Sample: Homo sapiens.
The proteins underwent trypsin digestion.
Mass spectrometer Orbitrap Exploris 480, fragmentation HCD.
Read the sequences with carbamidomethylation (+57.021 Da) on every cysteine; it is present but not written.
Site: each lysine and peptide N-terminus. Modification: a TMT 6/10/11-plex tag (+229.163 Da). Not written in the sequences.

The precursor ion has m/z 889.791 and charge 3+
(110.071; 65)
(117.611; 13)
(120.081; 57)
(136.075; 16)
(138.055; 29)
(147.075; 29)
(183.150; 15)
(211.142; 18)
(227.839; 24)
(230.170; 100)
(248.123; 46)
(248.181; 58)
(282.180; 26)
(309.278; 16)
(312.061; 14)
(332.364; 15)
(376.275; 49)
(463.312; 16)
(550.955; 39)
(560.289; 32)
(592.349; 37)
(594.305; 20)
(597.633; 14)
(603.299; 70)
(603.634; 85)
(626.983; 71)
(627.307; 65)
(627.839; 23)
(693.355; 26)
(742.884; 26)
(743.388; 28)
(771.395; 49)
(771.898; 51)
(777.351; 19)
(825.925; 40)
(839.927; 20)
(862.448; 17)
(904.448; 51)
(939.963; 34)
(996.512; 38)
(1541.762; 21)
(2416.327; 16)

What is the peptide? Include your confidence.
KGDTFSCMVGHEALPLAFTQ
Estimated confidence: 99%

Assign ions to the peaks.
110.071 imm H | 120.081 imm F | 147.075 y1 | 230.170 cleaved tag | 248.123 y2 | 282.180 internal ALP | 627.839 b7^2 | 693.355 b8^2 | 742.884 b9^2 | 743.388 b9^2 iso1 | 771.395 b10^2 | 771.898 b10^2 iso1 | 839.927 b11^2 | 904.448 b12^2 | 939.963 b13^2 | 996.512 b14^2 | 1541.762 b10

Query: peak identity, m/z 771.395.
The m/z 771.395 peak is b10^2, meaning the first 10 residues (KGDTFSCMVG), charge 2+.

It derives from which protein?
Immunoglobulin heavy constant alpha 1 (IGHA1, P01876), residues 307 to 326.

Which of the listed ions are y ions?
y1 and y2.